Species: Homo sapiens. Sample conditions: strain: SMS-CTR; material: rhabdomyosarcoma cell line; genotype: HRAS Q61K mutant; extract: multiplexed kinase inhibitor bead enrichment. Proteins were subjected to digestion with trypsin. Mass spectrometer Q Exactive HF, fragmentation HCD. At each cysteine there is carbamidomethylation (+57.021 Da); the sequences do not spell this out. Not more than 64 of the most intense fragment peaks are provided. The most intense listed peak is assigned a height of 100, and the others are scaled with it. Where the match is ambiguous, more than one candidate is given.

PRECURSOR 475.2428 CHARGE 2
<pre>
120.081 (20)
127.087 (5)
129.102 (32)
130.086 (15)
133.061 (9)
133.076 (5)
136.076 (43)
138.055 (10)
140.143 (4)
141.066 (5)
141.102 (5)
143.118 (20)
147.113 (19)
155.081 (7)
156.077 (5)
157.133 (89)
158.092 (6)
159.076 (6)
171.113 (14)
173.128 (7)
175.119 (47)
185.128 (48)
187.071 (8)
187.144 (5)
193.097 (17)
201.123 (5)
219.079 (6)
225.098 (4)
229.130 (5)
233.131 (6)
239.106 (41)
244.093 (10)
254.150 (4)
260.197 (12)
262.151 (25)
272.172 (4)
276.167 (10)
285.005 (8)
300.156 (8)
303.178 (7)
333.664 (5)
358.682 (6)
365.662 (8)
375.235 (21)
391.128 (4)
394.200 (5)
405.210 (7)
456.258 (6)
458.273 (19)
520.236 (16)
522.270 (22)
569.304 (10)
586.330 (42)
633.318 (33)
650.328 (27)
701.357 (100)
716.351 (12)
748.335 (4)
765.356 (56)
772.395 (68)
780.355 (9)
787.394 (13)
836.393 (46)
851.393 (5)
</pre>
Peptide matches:
- LADQM[+15.9949]ISR (prob. 0.99)
PTMs: oxidation on M5
Chemical formula: C38H68N12O14S
Calculated mass: 948.4699 Da
Precursor error: +1.2 ppm
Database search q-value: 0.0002
Cleavage: one end was not made by the enzyme
Order not shown by the fragments: none
Assignments:
a2: 157.13
y1-NH3: 158.09
y1: 175.12
b2: 185.13
y2: 262.15
b3: 300.16
y3: 375.24
DQM[+15.9949] internal: 391.13
y4-CH4SO: 458.27
y4: 522.27
y5-CH4SO: 586.33
y5: 650.33
y6-CH4SO: 701.36
y6-NH3: 748.34
y6: 765.36
y7-CH4SO: 772.40
y7: 836.39